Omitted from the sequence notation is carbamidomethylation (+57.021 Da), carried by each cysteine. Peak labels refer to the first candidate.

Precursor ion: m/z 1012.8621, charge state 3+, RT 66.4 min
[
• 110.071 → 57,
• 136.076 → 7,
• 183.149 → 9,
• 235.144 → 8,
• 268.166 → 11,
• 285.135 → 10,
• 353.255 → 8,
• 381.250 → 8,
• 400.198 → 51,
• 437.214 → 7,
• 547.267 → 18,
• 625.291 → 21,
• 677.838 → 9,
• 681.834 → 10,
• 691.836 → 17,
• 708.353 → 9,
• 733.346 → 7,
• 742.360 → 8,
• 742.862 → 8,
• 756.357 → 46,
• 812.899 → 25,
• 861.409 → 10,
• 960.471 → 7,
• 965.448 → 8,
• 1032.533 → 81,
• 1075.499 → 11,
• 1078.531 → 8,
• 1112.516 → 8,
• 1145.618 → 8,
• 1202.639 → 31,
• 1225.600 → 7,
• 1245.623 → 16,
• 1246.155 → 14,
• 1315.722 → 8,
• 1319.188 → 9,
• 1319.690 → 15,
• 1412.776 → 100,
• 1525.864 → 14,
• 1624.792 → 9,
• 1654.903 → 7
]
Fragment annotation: y13 = 1412.776, y9 = 1032.533, imm(H) = 110.071, b3 = 400.198, b12 2+ = 756.357, y11 = 1202.639, b13 2+ = 812.899, b4 = 547.267, b11 2+ = 691.836, y23 2+ isotope = 1319.690, y14 = 1525.864, b8 = 1075.499, int PIG = 268.166, b6 = 861.409, int HF = 285.135, b13 = 1624.792, y6 = 708.353, y23 2+ = 1319.188, y12 = 1315.722, y10 = 1145.618, a2 = 235.144, int LPIG = 381.250, imm(Y) = 136.076, int LGHE = 437.214, y15 = 1654.903, b5 = 733.346, b7 = 960.471
Best hit: VYHFWQVDLGHELPIGLPNIMMAVTR
Confidence: almost certain, 99%
Could also be: nothing close
Modifications: none
Bond coverage: 14 of 25
Residues whose order the peaks leave open: V1-H3, L9-H11, P18-I20, M21-R26

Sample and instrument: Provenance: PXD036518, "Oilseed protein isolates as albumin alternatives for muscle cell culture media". Conditions of this sample: organism: Brassica napus; material: rapeseed protein isolate; extract: alkaline extraction, acid precipitation, soluble at pH 7.2, ultrafiltration 3 kDa. Peptides were produced with trypsin as the protease. The peptide ions were fragmented by HCD; the mass spectrometer was Orbitrap Exploris 480.